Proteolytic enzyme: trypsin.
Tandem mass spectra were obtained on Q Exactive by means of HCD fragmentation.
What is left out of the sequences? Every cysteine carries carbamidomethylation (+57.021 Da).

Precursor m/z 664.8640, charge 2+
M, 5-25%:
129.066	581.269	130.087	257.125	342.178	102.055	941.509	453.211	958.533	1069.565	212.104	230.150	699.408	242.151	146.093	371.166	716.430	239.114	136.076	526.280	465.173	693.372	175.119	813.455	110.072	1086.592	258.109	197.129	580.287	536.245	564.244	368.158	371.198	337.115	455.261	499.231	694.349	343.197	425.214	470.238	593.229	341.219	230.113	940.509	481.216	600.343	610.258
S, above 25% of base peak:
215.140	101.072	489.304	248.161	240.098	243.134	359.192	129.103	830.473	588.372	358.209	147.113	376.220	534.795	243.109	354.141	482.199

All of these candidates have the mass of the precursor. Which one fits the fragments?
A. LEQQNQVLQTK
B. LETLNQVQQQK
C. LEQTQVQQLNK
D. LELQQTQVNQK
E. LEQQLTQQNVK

It is A, LEQQNQVLQTK.

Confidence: very high, 99%
Annotated peaks:
| m/z | ion |
|---|---|
| 215.140 | a2 |
| 101.072 | immonium Q |
| 489.304 | y4 |
| 248.161 | y2 |
| 240.098 | int. EQ-H2O |
| 243.134 | b2 |
| 359.192 | y3-NH3 |
| 129.103 | y1-H2O |
| 830.473 | y7 |
| 588.372 | y5 |
| 358.209 | y3-H2O |
| 147.113 | y1 |
| 376.220 | y3 |
| 534.795 | y9-H2O^2 |
| 243.109 | int. QN |
| 130.087 | y1-NH3 |
| 257.125 | int. QQ |
| 342.178 | int. NQV |
| 102.055 | immonium E |
| 941.509 | y8-NH3 |
| 958.533 | y8 |
| 1069.565 | y9-NH3 |
| 212.104 | int. QT-H2O |
| 230.150 | y2-H2O |
| 699.408 | y6-NH3 |
| 242.151 | int. LQ |
| 371.166 | int. QQN |
| 716.430 | y6 |
| 813.455 | y7-NH3 |
| 1086.592 | y9 |
| 258.109 | int. EQ |
| 455.261 | int. NQVL |
| 499.231 | int. QQNQ |
| 343.197 | a3 |
| 470.238 | int. QNQV |
| 341.219 | int. QVL |
| 230.113 | int. QT |